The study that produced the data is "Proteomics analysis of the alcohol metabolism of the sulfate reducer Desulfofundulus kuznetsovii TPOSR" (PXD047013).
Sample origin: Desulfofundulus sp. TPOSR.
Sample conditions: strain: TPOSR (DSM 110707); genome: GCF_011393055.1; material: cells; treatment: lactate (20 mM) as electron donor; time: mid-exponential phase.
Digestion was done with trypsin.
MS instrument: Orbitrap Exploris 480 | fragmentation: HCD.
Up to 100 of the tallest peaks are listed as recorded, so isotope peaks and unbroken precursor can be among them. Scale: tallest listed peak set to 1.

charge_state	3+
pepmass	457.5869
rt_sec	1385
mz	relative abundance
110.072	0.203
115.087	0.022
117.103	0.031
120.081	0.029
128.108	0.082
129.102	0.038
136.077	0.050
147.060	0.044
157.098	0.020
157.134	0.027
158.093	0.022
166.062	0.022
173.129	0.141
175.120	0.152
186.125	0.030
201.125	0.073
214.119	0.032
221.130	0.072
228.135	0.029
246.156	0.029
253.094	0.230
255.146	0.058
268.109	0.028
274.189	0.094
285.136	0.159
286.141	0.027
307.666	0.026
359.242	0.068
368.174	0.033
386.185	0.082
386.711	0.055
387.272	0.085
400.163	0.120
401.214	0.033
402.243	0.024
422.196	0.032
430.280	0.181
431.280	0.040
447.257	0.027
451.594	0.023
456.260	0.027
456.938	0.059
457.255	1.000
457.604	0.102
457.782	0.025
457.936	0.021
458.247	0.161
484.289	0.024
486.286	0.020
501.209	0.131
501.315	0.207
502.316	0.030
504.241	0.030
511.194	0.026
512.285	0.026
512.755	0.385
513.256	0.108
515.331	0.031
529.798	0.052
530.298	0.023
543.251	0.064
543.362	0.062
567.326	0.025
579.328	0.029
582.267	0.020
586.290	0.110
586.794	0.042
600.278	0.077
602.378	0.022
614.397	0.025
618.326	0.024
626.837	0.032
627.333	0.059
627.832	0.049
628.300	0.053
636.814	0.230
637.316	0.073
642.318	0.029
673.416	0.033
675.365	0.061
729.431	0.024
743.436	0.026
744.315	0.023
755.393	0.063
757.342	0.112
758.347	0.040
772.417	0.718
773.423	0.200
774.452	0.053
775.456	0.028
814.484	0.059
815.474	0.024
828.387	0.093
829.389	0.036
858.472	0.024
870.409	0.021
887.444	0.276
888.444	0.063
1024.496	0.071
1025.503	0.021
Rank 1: AREEGVDALALAR - strong, 90%
Error: +5.5 ppm
Bonds covered: 8 of 12
Observed mass: 1369.739 Da
Order taken from the database: A1-G5
Identified fragments: 430.280 [y4], 175.120 [y1], 757.342 [b7], 828.387 [b8], 359.242 [y3], 543.251 [b5], 543.362 [y5], 431.280 [y4 iso1], 758.347 [b7 iso1], 829.389 [b8 iso1], 246.156 [y2], 642.318 [b6], 614.397 [y6], 729.431 [y7], 158.093 [y1-NH3]